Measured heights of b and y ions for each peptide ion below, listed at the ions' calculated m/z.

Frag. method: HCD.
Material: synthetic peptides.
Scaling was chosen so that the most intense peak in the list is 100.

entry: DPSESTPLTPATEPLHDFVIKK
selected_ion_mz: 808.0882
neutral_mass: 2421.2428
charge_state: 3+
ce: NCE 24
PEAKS
[147.113]=3 y1
[213.087]=11 b2
[275.208]=5 y2
[300.119]=13 b3
[388.292]=2 y3
[429.162]=24 b4
[443.761]=1 y7++
[516.194]=16 b5
[548.829]=9 y9++
[617.241]=20 b6
[634.429]=3 y5
[663.874]=2 y11++
[747.919]=28 y13++
[749.456]=3 y6
[798.443]=13 y14++
[827.378]=3 b8
[854.985]=3 y15++
[886.515]=2 y7
[903.512]=100 y16++
[928.426]=5 b9
[954.035]=23 y17++
[997.552]=37 y18++
[1062.073]=11 y19++
[1074.528]=1 b20++
[1096.651]=9 y9
[1105.589]=12 y20++
[1225.694]=2 y10
[1494.832]=7 y13
[1595.879]=1 y14

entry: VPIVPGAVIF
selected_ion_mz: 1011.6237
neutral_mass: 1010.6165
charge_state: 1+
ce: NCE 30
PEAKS
[197.128]=19 b2
[279.170]=3 y2
[310.213]=89 b3
[409.281]=52 b4
[506.334]=4 b5
[563.355]=3 b6
[603.350]=100 y6
[634.392]=26 b7
[702.419]=13 y7
[733.461]=19 b8
[846.545]=6 b9

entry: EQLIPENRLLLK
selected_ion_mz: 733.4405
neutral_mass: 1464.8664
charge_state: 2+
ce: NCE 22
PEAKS
[147.113]=9 y1
[258.108]=21 b2
[260.197]=11 y2
[371.193]=62 b3
[373.281]=2 y3
[484.277]=32 b4
[486.365]=1 y4
[491.806]=9 y8++
[547.304]=2 b9++
[548.348]=6 y9++
[603.846]=5 b10++
[604.890]=9 y10++
[660.388]=6 b11++
[668.919]=14 y11++
[710.372]=1 b6
[756.509]=5 y6
[885.552]=1 y7
[980.516]=1 b8
[982.604]=100 y8
[1093.600]=1 b9
[1095.688]=9 y9
[1206.684]=6 b10
[1208.772]=6 y10
[1319.768]=6 b11